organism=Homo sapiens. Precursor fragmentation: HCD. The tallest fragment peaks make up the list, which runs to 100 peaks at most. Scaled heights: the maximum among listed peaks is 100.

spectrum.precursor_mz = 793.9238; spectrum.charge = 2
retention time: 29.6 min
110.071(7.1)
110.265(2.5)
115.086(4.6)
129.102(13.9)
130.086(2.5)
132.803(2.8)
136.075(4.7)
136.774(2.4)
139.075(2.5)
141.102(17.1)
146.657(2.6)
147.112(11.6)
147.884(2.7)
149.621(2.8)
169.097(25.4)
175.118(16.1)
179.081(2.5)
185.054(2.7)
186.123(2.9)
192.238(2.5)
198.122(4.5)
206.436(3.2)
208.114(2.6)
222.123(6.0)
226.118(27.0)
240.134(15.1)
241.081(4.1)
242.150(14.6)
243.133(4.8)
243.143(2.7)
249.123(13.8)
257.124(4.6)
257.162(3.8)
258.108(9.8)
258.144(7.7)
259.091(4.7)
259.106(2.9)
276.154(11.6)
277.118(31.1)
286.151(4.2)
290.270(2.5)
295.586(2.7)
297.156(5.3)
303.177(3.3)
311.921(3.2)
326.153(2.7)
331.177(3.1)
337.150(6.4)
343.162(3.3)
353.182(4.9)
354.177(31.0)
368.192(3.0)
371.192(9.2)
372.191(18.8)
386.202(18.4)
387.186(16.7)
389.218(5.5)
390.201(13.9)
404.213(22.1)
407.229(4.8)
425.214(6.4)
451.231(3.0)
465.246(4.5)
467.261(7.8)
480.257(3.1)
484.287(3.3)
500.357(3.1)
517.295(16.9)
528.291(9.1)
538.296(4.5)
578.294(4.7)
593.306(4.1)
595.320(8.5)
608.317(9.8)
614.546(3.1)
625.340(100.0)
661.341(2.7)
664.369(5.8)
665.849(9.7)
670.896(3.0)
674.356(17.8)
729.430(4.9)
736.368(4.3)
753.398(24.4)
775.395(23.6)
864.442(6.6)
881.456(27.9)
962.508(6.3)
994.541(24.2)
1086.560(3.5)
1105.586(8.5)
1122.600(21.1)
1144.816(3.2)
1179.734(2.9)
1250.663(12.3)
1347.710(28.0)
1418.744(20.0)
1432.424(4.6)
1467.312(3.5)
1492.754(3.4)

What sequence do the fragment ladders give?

Taking the precursor at m/z 793.9238 with its charge of 2+, we get a neutral mass of 1585.833 Da.

From the C-terminus, the y series, with water plus one proton (19.018) as its origin:
y1 175.118: +156.100 = R
y2 303.177: +128.059 = Q
y4 528.291: +225.114 = maybe P + Q; order not shown
y5 625.340: +97.049 = P
y6 753.398: +128.058 = Q
y7 881.456: +128.058 = Q
y8 994.541: +113.085 = L/I
y9 1122.600: +128.059 = Q
y10 1250.663: +128.063 = Q
y11 1347.710: +97.047 = P
y12 1418.744: +71.034 = A
Subtract the last y ion from the whole peptide (MH+): 168.10 = maybe A + P; order not shown

The b series goes from the N-terminus, and its starting value is a proton (1.007):
b2 169.097: +168.090 = maybe A + P; order not shown
b3 240.134: +71.037 = A
b5 465.246: +225.112 = maybe P + Q; order not shown
b6 593.306: +128.060 = Q
b? 962.508: +369.202 = an unread stretch

So far the sequence reads {168.090}APQQLQQP{225.114}QR, with masses in place of the unread parts. Mass does not tell L from I, so L stands for either.

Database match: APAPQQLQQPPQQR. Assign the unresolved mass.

AP accounts for the 168.090 gap (calc. 168.090).
PQ accounts for the 225.114 gap (calc. 225.111).
Peptide mass: 1585.832 Da (calculated).

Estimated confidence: almost certain
Assigned peaks: 175.118 [y1] | 303.177 [y2] | 528.291 [y4] | 625.340 [y5] | 753.398 [y6] | 881.456 [y7] | 994.541 [y8] | 1122.600 [y9] | 1250.663 [y10] | 1347.710 [y11] | 674.356 [y11++] | 1418.744 [y12] | 169.097 [b2] | 240.134 [b3] | 465.246 [b5] | 593.306 [b6] | 962.508 [b9] | 286.151 [y2-NH3] | 608.317 [y5-NH3] | 736.368 [y6-NH3] | 665.849 [y11-NH3++] | 222.123 [b3-H2O] | 141.102 [a2] | 198.122 [int(PQ-CO)] | 226.118 [int(PQ)] | 242.150 [int(QL)] | 257.124 [int(QQ)] | 297.156 [int(APQ)] | 354.177 [int(PQQ)] | 425.214 [int(APQQ)] | 451.231 [int(QQPP)] | 467.261 [int(PQQL)] | 595.320 [int(PQQLQ)]